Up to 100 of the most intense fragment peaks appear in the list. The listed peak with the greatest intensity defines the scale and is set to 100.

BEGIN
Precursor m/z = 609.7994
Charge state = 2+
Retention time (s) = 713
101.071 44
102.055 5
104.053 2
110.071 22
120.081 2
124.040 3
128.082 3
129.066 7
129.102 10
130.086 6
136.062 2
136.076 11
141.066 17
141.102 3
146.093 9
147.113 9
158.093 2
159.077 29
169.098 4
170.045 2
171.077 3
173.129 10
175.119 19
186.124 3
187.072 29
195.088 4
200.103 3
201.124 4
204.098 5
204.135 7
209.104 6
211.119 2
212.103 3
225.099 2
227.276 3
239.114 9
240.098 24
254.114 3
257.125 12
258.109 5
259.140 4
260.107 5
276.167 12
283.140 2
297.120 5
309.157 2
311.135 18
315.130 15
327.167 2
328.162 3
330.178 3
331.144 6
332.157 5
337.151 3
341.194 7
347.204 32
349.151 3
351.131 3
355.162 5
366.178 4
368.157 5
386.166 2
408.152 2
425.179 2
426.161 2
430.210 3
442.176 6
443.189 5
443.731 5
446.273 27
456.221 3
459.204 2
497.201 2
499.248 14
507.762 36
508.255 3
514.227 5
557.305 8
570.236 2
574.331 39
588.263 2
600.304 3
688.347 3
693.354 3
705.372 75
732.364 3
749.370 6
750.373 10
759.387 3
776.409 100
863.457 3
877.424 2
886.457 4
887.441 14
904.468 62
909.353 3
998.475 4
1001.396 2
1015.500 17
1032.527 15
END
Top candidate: GEQQAMQVATR - near certain
Mods: none
Molecular formula: C48H83N17O18S
Precursor error: +1.6 ppm
Intensity explained: 70%
Neutral mass: 1217.584 Da
Annotation:
ion	m/z
y7+	776.409
y6+	705.372
y8+	904.468
imm(Q)	101.071
y5+	574.331
y9-H2O++	507.762
y3+	347.204
b2+	187.072
a2+	159.077
y4+	446.273
EQ-H2O internal	240.098
y1+	175.119
y9-NH3+	1015.500
y9+	1032.527
b3+	315.130
y8-NH3+	887.441
QQ internal	257.125
y2+	276.167
y5-NH3+	557.305
QAM internal	331.144
imm(E)	102.055
b3-H2O+	297.120
MQ internal	260.107
y8-H2O++	443.731
b5+	514.227
EQ internal	258.109
EQQ-H2O internal	368.157
b4+	443.189
y8-H2O+	886.457
y2-NH3+	259.140
y3-NH3+	330.178
y6-NH3+	688.347
y7-NH3+	759.387
y9-NH3++	508.255
QQA internal	328.162
QA internal	200.103
AMQV internal	430.210
y1-NH3+	158.093
b5-NH3+	497.201
b4-H2O+	425.179
EQQ internal	386.166
imm(M)	104.053
QQAM internal	459.204
b4-NH3+	426.161

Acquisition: Proteolysis was carried out with trypsin. Tandem mass spectra were obtained by HCD.